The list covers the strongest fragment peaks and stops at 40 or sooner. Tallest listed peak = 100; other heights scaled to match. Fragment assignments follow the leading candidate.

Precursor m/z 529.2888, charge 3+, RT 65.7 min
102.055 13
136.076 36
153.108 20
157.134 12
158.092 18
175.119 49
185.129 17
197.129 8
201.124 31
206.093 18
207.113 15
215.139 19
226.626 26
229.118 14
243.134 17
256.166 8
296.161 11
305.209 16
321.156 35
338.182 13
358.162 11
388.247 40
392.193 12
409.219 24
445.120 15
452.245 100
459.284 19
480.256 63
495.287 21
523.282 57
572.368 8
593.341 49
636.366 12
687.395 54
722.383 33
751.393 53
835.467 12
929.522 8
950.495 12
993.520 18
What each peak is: y1+ +R at 175.119, y2+ +Y at 338.182, y3+ +A at 409.219, y4+ +A at 480.256, y5+ +I at 593.341, y6+ +E at 722.383, y7+ +I at 835.467, y8+ +D at 950.495, b1+ +(+304.21)-M(+15.99) at 452.245, b2+ +A at 523.282, b3+ +L at 636.366, b4+ +D at 751.393, b6+ +IE at 993.520, y1-NH3+ at 158.092, y2-NH3+ at 321.156, y3-NH3+ at 392.193, b2-CH4SO+ at 459.284, b3-CH4SO+ at 572.368, b4-CH4SO+ at 687.395, b6-CH4SO+ at 929.522, a2+ at 495.287, internal AL-CO at 157.134, internal AL at 185.129, internal LD-CO at 201.124, internal IE-CO at 215.139, internal LD at 229.118, internal IE at 243.134, internal IAA at 256.166, internal DIE at 358.162, immonium E at 102.055, immonium Y at 136.076, whole tag at 305.209
Possible peptides:
1) (+304.21)-M(+15.99)ALDIEIAAYR [99%]
Mods: an iTRAQ 8-plex tag on the N-terminus and oxidation on M1; Monoisotopic mass: 1584.8488 Da; Precursor mass error: -2.7 ppm; Residues whose order the peaks leave open: none

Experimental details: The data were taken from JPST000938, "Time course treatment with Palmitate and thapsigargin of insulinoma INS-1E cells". The sample comes from Rattus rattus. Conditions of this sample: material: INS-1E insulinoma cells; strain: INS-1E. Protease used: trypsin. Mass spectrometer: LTQ Orbitrap Velos. Fragmentation method: HCD.